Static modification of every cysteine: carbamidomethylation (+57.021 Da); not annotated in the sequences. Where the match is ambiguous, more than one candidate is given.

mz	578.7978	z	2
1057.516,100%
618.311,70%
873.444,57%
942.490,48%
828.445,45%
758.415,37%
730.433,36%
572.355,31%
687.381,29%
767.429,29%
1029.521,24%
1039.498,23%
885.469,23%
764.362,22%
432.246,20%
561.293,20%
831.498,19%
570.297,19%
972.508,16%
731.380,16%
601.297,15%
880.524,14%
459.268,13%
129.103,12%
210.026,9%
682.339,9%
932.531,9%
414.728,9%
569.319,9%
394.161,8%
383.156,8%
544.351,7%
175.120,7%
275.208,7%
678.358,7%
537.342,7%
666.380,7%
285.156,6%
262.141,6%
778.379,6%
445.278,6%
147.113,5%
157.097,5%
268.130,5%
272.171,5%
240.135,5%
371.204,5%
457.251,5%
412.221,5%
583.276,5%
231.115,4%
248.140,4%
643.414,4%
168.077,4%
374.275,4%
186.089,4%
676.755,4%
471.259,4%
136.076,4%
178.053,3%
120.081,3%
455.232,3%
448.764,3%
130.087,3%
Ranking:
#1 VN[Deamidated]GGPLGEGLDK | very high
PTMs: deamidation on N2
Formula: C49H81N13O19
Theoretical neutral mass: 1155.5772 Da
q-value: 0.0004
Protein match: Chlorophyll a-b binding protein, chloroplastic (LhcII-4, Q93VE0)
Location: 168-179
Species: Chlamydomonas reinhardtii
Precursor neutral mass: 1155.581 Da
Order not shown by the fragments: P5-L6, G9-L10
Matched peaks:
mz,ion
147.113,y1+
262.141,y2+
432.246,y4+
561.293,y5+
618.311,y6+
828.445,y8+
414.728,y8++
885.469,y9+
942.490,y10+
1057.516,y11+
129.103,y1-H2O+
130.087,y1-NH3+
1039.498,y11-H2O+
764.362,b9-H2O+

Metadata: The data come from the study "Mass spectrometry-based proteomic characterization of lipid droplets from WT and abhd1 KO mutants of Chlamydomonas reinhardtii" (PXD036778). The sample material stems from Chlamydomonas reinhardtii. Sample conditions: material: isolated lipid droplets; treatment: nitrogen starvation; genotype: abhd1-1 knockout. The sample was digested using trypsin. The instrument in this experiment was Q Exactive HF.